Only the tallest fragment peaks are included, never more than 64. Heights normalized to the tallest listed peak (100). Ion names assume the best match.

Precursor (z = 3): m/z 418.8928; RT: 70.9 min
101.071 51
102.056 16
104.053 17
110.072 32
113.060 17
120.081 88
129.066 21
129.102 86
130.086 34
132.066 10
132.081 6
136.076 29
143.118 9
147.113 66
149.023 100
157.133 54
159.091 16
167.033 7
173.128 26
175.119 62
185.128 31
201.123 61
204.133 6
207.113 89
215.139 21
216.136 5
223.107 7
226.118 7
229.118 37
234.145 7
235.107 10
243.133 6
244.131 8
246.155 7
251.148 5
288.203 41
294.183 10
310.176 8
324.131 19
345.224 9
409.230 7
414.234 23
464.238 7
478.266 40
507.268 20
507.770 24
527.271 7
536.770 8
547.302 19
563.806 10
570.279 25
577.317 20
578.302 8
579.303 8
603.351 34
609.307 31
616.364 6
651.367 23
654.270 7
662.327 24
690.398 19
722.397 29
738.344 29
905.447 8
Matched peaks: {"147.113": "y1 +K", "234.145": "y2 +S", "464.238": "y4 +ET", "577.317": "y5 +L", "690.398": "y6 +I", "414.234": "y7++ +H", "507.268": "y9++ +AD", "563.806": "y10++ +L", "129.066": "b2 +GA", "129.102": "y1-H2O", "130.086": "y1-NH3", "216.136": "y2-H2O", "101.071": "a2", "102.056": "E immonium", "110.072": "H immonium", "507.770": "y9++ isotope"}
Match: GALADHILETSK (confidence 99%)
Modifications: none
Chemical formula: C54H91N15O19
Theoretical neutral mass: 1253.6616 Da
Precursor error: -4.0 ppm
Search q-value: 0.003
Precursor neutral mass: 1253.657 Da

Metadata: Proteins were cut into peptides with trypsin. The instrument in this experiment was Q Exactive HF; ions were fragmented by HCD.